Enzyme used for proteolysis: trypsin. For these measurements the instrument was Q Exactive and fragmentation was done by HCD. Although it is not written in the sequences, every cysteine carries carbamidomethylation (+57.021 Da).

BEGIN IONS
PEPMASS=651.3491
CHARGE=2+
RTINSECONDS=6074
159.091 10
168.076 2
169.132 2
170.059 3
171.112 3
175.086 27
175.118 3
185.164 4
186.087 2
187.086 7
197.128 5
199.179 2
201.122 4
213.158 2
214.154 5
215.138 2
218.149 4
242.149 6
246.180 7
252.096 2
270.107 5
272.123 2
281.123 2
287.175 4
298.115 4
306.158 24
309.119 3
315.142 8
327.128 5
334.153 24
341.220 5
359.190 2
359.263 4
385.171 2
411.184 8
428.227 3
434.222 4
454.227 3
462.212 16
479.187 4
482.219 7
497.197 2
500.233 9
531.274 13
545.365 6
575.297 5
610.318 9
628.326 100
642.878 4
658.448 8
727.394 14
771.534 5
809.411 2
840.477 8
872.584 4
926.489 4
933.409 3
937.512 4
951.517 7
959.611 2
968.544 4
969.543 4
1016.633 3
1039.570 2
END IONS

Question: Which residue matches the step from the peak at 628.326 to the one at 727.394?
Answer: Peak-to-peak difference 99.068; matches valine (V), residue mass 99.068.

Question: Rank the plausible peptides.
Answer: FWQLVPPSEAK
ID confidence: 99%

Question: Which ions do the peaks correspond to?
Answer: imm(W) at 159.091; internal VP-CO at 169.132; internal LV-CO at 185.164; internal VP at 197.128; y2-NH3 at 201.122; internal LV at 213.158; internal QL-CO at 214.154; y2 at 218.149; internal QL at 242.149; a2 at 306.158; internal WQ at 315.142; b2 at 334.153; internal PSEA at 385.171; internal PPSE at 411.184; internal WQL at 428.227; y4 at 434.222; b3 at 462.212; internal PPSEA at 482.219; y5 at 531.274; b4 at 575.297; y6-H2O at 610.318; y6 at 628.326; y7 at 727.394; y8 at 840.477; y9-NH3 at 951.517; y9 at 968.544; y9 isotope at 969.543